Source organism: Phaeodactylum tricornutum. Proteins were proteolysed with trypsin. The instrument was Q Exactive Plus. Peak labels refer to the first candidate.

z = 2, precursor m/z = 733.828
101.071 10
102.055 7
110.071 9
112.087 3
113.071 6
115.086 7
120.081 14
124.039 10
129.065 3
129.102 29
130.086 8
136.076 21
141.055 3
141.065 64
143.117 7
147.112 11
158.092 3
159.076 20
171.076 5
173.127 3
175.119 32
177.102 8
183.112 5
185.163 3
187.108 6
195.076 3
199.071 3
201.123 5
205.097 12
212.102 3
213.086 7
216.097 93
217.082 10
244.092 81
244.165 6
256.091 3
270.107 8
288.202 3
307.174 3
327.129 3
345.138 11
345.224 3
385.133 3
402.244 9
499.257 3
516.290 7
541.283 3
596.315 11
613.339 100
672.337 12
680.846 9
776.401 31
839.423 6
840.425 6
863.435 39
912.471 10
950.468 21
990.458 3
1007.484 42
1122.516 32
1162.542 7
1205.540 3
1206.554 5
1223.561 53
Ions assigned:
175.12 y1
288.20 y2
345.22 y3
402.24 y4
516.29 y5
613.34 y6
776.40 y7
863.44 y8
950.47 y9
1007.48 y10
1122.52 y11
1223.56 y12
244.09 b2
345.14 b3
158.09 y1-NH3
499.26 y5-NH3
596.32 y6-NH3
990.46 y10-NH3
1205.54 y12-H2O
327.13 b3-H2O
216.10 a2
199.07 int. TD-H2O
212.10 int. PN
217.08 int. TD
102.06 immonium E
112.09 immonium R-NH3
136.08 immonium Y
Ranked matches: {"[Carbamidomethyl]-GETDGSSYPNGGLR": "40%", "GE[Carbamidomethyl]TDGSSYPNGGLR": "30%"}
The peaks do not settle the modification site.